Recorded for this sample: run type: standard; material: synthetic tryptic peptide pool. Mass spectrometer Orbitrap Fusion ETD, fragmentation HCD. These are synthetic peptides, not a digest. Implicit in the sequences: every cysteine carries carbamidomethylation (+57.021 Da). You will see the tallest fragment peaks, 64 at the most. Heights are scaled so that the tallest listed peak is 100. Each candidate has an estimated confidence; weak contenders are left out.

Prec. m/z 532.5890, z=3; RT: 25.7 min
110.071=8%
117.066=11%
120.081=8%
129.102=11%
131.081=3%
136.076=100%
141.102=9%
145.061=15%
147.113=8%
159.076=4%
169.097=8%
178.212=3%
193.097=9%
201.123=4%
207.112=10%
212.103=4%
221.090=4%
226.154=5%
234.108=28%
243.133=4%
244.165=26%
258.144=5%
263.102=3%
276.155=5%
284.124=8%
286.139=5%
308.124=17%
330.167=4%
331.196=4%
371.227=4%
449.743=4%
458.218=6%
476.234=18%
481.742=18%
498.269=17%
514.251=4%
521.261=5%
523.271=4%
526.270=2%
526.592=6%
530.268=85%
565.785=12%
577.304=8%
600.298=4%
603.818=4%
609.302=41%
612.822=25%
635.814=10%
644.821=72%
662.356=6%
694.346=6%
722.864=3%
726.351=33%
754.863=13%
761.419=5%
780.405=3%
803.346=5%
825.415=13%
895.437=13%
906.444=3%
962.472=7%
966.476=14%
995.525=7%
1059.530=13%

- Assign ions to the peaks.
  110.071 → immonium H
117.066 → a2+
120.081 → immonium F
129.102 → y1-H2O+
131.081 → int. AS-CO
136.076 → immonium Y
141.102 → int. AP-CO
145.061 → b2+
147.113 → y1+
159.076 → int. AS
169.097 → int. AP
193.097 → int. GY-CO
201.123 → int. VT
221.090 → int. GY
226.154 → y2-H2O+
244.165 → y2+
308.124 → b3+
331.196 → y3+
449.743 → y8-CH4SO++
481.742 → y8++
498.269 → y9-CH4SO++
521.261 → y9-H2O++
530.268 → y9++
565.785 → y10++
577.304 → y11-CH4SO++
600.298 → y11-H2O++
609.302 → y11++
612.822 → y12-CH4SO++
635.814 → y12-H2O++
644.821 → y12++
662.356 → y6-CH4SO+
722.864 → y14-CH4SO++
726.351 → y6+
754.863 → y14++
761.419 → y7-CH4SO+
825.415 → y7+
962.472 → y8+
995.525 → y9-CH4SO+
1059.530 → y9+

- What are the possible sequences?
  * SGYASAPHVTM[Oxidation]FSPK | confident

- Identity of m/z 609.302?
  m/z 609.302 corresponds to y11++, i.e. the last 11 residues (SAPHVTMFSPK), charge 2+.

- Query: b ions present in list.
  b2 and b3.

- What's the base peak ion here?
  The ion observed at m/z 136.076 is immonium Y. It represents the immonium ion of tyrosine.